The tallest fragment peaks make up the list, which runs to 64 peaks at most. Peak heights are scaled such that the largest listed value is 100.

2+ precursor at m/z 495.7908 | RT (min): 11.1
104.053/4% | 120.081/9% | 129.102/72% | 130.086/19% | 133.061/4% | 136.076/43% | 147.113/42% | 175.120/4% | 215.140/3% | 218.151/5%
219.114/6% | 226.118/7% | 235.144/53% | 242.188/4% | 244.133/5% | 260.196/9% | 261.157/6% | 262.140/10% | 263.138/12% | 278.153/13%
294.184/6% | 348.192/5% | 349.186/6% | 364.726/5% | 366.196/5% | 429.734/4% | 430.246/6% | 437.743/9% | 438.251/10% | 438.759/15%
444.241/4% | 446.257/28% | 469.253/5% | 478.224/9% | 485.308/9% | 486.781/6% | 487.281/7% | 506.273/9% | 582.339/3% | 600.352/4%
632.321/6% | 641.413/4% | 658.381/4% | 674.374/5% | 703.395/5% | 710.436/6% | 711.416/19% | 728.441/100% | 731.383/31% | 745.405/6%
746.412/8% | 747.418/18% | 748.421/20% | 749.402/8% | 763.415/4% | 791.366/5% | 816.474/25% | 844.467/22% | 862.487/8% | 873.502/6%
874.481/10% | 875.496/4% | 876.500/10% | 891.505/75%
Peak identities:
129.102 → y(1)-H2O
130.086 → y(1)-NH3
136.076 → imm(Y)
147.113 → y(1)
226.118 → internal PQ
235.144 → a(2)
242.188 → y(2)-H2O
260.196 → y(2)
263.138 → b(2)
364.726 → y(6)^2
366.196 → b(6)^2
437.743 → y(7)-NH3^2
446.257 → y(7)^2
469.253 → internal SRPQ
485.308 → y(4)
486.781 → p-H2O^2
487.281 → p-NH3^2
506.273 → b(4)
641.413 → y(5)
710.436 → y(6)-H2O
711.416 → y(6)-NH3
728.441 → y(6)
731.383 → b(6)
816.474 → a(7)
844.467 → b(7)
873.502 → y(7)-H2O
874.481 → y(7)-NH3
891.505 → y(7)
Possible identities:
* VYSRPQLK | 0.99
Theoretical neutral mass: 989.5658 Da | Explained intensity: 72% | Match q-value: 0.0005

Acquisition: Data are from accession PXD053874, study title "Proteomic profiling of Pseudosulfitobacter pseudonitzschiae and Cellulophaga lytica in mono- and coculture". Organisms in this study: Cellulophaga lytica and Pseudosulfitobacter pseudonitzschiae. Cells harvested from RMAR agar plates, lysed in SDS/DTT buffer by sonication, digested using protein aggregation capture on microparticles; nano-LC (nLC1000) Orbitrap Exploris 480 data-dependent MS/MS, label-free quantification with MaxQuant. Sample conditions: material: cells from agar colonies; medium: RMAR agar (1.2% agar). The proteins had been digested by trypsin. Spectra were acquired by HCD fragmentation; the instrument was Orbitrap Exploris 480.